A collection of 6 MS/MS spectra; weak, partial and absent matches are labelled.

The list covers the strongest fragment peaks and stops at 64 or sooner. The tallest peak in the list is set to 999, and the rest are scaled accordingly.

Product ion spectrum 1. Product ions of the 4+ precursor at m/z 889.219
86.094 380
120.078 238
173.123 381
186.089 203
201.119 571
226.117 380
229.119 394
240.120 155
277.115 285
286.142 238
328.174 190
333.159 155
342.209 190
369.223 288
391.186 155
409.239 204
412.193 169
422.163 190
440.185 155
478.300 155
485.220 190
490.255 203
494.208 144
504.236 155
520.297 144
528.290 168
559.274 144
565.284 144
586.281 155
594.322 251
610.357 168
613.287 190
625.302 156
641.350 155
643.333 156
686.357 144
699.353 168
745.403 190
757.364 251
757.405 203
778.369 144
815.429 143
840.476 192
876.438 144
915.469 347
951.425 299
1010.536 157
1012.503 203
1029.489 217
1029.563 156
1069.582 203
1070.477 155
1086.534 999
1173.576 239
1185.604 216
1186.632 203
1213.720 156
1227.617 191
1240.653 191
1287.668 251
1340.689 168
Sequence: SLVDIDLSSLRDPAGIFELVEVVGNGTYGQVYK
Probability correct: 0.60
Explained peaks: y10 1086.53 | imm. L/I 86.09 | y8 915.47 | y5 594.32 | imm. F 120.08 | y9 1029.49 | y11 1185.60 | y3 409.24 | y6 757.41 | b6 643.33

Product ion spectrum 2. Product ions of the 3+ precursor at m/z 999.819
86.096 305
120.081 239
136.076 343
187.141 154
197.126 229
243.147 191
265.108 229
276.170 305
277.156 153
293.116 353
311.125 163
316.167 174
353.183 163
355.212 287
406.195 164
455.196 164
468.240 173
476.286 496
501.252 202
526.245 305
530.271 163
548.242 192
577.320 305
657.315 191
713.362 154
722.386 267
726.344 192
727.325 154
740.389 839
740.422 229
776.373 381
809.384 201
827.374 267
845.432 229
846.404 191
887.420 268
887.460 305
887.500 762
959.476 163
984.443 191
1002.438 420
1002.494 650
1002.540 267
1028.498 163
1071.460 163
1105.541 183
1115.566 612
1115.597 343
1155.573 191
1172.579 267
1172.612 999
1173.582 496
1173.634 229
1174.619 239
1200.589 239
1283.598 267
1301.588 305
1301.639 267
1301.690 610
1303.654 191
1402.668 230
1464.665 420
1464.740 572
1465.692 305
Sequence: TLSSSTQASIEIDSLYEGIDFYTSITR
Probability correct: 0.90
Matched intensity: 37%; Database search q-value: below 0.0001; From protein: Heat shock cognate 71 kDa protein (HSPA8, P11142); Position in protein: 273-299
Explained peaks: y6 740.39 | y8 1002.49 | y9 1115.57 | y4 476.29 | b8 776.37 | imm. Y 136.08 | imm. L/I 86.10 | y2 276.17 | y5 577.32 | y7 887.46 | y6-H2O 722.39 | y10 1172.58 | y11 1301.64 | imm. F 120.08 | b12-H2O 1200.59 | b14-H2O 1402.67 | b2-H2O 197.13 | y10-NH3 1155.57 | b11 1105.54 | internal LYE 406.20 | b10-NH3 959.48 | a2 187.14

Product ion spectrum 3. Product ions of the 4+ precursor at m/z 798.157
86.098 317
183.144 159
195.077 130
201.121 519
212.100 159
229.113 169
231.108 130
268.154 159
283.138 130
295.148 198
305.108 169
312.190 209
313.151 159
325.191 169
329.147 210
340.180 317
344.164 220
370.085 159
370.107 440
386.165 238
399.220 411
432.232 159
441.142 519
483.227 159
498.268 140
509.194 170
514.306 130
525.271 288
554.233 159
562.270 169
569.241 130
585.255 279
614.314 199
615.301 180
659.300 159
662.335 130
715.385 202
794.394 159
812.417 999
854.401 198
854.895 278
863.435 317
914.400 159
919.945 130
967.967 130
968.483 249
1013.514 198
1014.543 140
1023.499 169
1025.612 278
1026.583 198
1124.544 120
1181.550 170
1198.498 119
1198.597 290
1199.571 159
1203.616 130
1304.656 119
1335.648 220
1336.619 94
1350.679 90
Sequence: DLLGIQTTGPLELLQFDHGQSNPTYYIR
Probability correct: 0.90
Matched intensity: 35%; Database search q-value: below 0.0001; From protein: Acyl-CoA dehydrogenase family member 10 (ACAD10, Q6JQN1); Position in protein: 276-303
Explained peaks: y6 812.42 | a2 201.12 | b4 399.22 | imm. L/I 86.10 | y10 1198.60 | y14-NH3++ 854.90 | y11 1335.65 | y5 715.39 | y14-H2O++ 854.40 | y8 1013.51 | y10-NH3 1181.55 | y9-H2O++ 562.27 | internal NPT 313.15 | y15++ 919.95 | y16-NH3++ 967.97 | y9-NH3 1124.54

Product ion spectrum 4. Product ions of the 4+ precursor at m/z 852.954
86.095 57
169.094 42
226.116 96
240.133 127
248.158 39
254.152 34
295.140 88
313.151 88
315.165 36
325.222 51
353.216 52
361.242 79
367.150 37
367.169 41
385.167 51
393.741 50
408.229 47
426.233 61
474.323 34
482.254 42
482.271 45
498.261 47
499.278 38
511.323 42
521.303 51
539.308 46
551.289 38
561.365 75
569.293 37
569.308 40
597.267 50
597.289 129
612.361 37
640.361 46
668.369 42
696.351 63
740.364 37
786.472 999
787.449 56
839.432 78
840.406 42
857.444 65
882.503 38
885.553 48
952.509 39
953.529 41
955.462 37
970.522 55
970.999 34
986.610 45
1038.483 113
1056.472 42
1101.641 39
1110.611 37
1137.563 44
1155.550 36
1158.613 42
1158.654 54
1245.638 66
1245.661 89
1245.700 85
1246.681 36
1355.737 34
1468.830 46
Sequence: EATTLANGVLASLNLPAAIEDVSGDTVPQSILTK
Probability correct: 0.90
Matched intensity: 60%; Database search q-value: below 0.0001; From protein: Programmed cell death 6-interacting protein (PDCD6IP, Q8WUM4); Position in protein: 387-420
Explained peaks: y7 786.47 | internal PAAIED 597.29 | internal PAA 240.13 | y12 1245.66 | internal PQS-H2O 295.14 | internal PQS 313.15 | y3 361.24 | b9-H2O 839.43 | y5 561.37 | b9 857.44 | internal TVPQ 426.23 | imm. L/I 86.10 | b10 970.52 | y11 1158.65 | internal LPAA 353.22 | b4-H2O 385.17 | y7++ 393.74 | y8 885.55 | b5-H2O 498.26 | b9-NH3 840.41 | b10-H2O 952.51 | y2 248.16 | b6-H2O 569.29 | b8-H2O 740.36 | internal SLN 315.17 | y19++ 971.00 | y4 474.32 | b14 1355.74

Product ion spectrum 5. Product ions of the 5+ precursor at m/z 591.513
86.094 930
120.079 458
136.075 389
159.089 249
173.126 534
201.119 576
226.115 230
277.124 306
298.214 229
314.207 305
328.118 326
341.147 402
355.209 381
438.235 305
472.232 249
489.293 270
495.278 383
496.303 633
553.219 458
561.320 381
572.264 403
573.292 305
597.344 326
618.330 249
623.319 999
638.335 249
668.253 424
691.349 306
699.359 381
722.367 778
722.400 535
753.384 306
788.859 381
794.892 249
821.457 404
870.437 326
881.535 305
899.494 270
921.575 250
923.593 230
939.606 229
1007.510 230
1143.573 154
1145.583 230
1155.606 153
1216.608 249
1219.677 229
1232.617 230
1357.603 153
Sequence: TVLLSLQALLAAAEPDDPQDAVVANQYK
Probability correct: 0.90
Matched intensity: 33%; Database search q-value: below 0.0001; From protein: Ubiquitin-conjugating enzyme E2 K (UBE2K, P61086); Position in protein: 108-135
Explained peaks: y5 623.32 | imm. L/I 86.09 | a2 173.13 | internal PDDPQD 668.25 | y7 821.46 | internal DPQ 341.15 | imm. Y 136.08 | b3 314.21 | y3 438.24 | b9-H2O 921.58 | y9 1007.51 | y11 1232.62 | internal ALL 298.21 | b9 939.61

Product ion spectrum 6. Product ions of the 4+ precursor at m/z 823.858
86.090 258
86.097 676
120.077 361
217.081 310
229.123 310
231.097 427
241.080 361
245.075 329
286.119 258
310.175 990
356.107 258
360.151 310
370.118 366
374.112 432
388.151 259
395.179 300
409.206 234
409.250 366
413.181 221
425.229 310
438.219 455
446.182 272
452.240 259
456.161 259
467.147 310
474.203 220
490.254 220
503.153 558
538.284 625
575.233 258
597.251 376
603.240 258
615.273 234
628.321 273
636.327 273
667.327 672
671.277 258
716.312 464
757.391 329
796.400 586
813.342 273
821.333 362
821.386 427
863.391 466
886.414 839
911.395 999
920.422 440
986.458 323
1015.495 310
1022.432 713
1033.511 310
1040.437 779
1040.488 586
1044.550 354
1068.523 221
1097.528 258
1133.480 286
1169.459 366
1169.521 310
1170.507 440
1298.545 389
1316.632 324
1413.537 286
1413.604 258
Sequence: GLLGDATEEFIESLDSTTDEEEDEEEVYK
Probability correct: 0.90
Matched intensity: 28%; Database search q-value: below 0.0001; From protein: E3 ubiquitin-protein ligase UBR4 (UBR4, Q5T4S7); Position in protein: 4446-4474
Explained peaks: y7 911.40 | y2 310.18 | b9 886.41 | y8 1040.44 | y8-H2O 1022.43 | imm. L/I 86.10 | y5 667.33 | y4 538.28 | y11 1413.54 | b7 628.32

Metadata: The sample analysed here came from Homo sapiens. Digestion protease: trypsin. These spectra were measured on TripleTOF 5600.